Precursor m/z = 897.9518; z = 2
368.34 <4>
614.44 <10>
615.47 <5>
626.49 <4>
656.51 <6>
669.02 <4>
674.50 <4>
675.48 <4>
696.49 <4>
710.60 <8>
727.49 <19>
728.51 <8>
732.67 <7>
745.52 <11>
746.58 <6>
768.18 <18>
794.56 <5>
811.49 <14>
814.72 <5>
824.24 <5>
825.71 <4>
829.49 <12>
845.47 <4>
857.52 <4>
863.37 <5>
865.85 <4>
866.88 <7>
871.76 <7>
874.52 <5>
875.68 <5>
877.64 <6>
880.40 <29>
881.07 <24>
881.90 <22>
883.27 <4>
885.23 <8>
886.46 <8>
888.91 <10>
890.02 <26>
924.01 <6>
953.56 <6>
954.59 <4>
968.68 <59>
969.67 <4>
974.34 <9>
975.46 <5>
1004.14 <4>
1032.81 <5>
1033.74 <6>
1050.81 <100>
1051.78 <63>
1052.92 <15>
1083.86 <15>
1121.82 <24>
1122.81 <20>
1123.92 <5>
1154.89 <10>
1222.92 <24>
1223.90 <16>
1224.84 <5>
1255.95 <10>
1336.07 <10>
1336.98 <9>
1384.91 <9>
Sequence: MEAGALTAPGWIQNAHK
Match probability: 0.99
Mods: none | Elemental formula: C79H123N23O23S | Monoisotopic mass: 1793.8883 Da | Precursor error: +0.4 ppm | Share of listed intensity explained: 47% | Bonds covered: 7 of 16 | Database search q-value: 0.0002 | Source protein: Cupin type-1 domain-containing protein (SELMODRAFT_159799, D8SZZ4) | Location: 276-292 | Protein's organism: Selaginella moellendorffii | Stretches of unproven order: M1-E2, G4-A5, P9-W11, I12-K17
Interpreted peaks:
| m/z | ion |
|---|---|
| 1050.81 | y9 |
| 1051.78 | y9 M+1 |
| 1121.82 | y10 |
| 1222.92 | y11 |
| 1122.81 | y10 M+1 |
| 727.49 | b8-H2O |
| 768.18 | y15 2+ |
| 1223.90 | y11 M+1 |
| 745.52 | b8 |
| 1336.07 | y12 |
| 1336.98 | y12 M+1 |
| 710.60 | y6 |
| 728.51 | b8-H2O M+1 |
| 732.67 | y14 2+ |
| 656.51 | b7-H2O |
| 746.58 | b8 M+1 |
| 1033.74 | y9-NH3 |
| 1032.81 | y9-H2O |
| 814.72 | a9 |
| 674.50 | b7 |

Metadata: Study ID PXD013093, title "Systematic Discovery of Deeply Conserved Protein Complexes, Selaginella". The sample was sourced from Selaginella moellendorffii. Cleavage enzyme: trypsin. The mass spectrometer was Orbitrap Fusion Lumos. Expect fragment mass errors of up to 0.5 m/z.